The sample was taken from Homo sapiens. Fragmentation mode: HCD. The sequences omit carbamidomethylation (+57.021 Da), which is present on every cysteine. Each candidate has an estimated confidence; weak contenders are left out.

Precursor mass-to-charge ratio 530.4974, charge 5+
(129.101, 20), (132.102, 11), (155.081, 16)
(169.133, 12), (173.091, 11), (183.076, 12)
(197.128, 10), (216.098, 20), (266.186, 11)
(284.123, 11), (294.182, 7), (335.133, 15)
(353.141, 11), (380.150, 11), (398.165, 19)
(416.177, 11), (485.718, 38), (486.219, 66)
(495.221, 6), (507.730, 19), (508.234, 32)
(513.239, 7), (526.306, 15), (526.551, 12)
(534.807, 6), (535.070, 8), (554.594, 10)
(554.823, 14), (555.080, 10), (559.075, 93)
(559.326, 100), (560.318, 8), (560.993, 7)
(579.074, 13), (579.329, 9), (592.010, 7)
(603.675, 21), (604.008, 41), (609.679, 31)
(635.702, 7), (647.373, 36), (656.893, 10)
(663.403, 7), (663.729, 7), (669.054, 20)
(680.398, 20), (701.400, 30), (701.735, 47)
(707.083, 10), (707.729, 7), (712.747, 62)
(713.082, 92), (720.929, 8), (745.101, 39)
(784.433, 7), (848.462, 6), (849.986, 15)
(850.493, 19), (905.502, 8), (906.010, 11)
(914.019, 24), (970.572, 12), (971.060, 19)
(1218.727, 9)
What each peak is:
y(1) +L	132.102
y(11)^2	656.893
y(14)^2 +EEK	849.986
y(15)^2 +Q	914.019
y(15)^3	609.679
y(16)^2 +I	970.572
y(16)^3	647.373
y(17)^3 +V	680.398
y(18)^3 +P	712.747
y(19)^3 +P	745.101
b(4)	416.177
y(4)-18	486.219
y(15)-17^2	905.502
b(2)-18	183.076
b(3)-18	284.123
b(4)-18	398.165
b(5)-18	495.221
a(2)	173.091
int PPV	294.182
y(18)^3 M+1	713.082
y(14)^2 M+1	850.493
y(15)-17^2 M+1	906.010
Proposed sequence: EATNPPVIQEEKPKKKKKAQEDL, 90%
Mods: none
Theoretical neutral mass: 2647.4545 Da
Precursor error: -1.5 ppm
Intensity explained: 41%
Protein: Protein disulfide-isomerase A3 (PDIA3, P30101)
Residues: 483-505
Species: Homo sapiens